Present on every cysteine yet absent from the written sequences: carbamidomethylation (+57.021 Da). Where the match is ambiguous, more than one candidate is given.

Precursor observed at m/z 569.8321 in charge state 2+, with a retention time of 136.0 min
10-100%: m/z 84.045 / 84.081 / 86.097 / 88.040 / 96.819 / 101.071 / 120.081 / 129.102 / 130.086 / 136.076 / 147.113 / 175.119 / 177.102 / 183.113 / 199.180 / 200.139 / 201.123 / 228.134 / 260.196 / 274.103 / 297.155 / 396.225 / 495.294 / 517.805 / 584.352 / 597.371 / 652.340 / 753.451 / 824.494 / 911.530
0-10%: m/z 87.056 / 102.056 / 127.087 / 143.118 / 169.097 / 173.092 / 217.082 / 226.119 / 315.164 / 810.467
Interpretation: NLSNLSHLLK
Probability correct: 0.99
Molecular formula: C50H87N15O15
Theoretical neutral mass: 1137.6506 Da
Mass error: -0.8 ppm
Backbone bonds with an ion: 5 of 9
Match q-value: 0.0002
Fragment assignments: 147.113 is y1+ +K, 260.196 is y2+ +L, 597.371 is y5+ +SHL, 824.494 is y7+ +NL, 911.530 is y8+ +S, 228.134 is b2+ +NL, 315.164 is b3+ +S, 129.102 is y1-H2O+, 130.086 is y1-NH3+, 297.155 is b3-H2O+, 87.056 is a1+, 200.139 is a2+, 183.113 is LS-H2O internal, 201.123 is LS internal, 84.081 is immonium K-NH3, 86.097 is immonium L/I

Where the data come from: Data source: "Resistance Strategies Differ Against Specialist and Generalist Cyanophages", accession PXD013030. Recorded for this sample: organism: Synechococcus; treatment: uninfected. For digestion, trypsin was used. Precursors were fragmented using HCD; instrument: Q Exactive.